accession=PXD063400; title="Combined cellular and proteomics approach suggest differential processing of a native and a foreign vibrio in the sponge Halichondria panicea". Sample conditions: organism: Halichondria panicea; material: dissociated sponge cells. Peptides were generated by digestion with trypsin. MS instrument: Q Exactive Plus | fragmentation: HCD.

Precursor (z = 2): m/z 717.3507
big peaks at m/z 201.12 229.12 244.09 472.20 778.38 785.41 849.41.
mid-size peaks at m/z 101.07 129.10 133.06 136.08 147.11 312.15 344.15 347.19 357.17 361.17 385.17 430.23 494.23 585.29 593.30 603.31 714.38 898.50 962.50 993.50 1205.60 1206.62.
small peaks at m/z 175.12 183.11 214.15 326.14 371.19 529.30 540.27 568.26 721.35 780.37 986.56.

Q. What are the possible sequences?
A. DLDQIAGQVMSEK
Confidence in the match: 99%
Other possibilities: none

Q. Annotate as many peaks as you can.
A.
101.07 → immonium Q
129.10 → y1-H2O
147.11 → y1
201.12 → a2
229.12 → b2
244.09 → int. DQ
326.14 → b3-H2O
344.15 → b3
357.17 → int. LDQ
472.20 → b4
494.23 → y4
568.26 → b5-NH3
585.29 → b5
593.30 → y5
721.35 → y6
778.38 → y7
849.41 → y8
962.50 → y9

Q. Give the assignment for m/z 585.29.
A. m/z 585.29 = b5; the first 5 residues (DLDQI), charge 1+.

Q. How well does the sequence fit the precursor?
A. The expected m/z is 717.3507, making the error 0.0 ppm.

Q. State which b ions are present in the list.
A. b2, b3, b4 and b5.

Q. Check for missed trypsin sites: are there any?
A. It has none.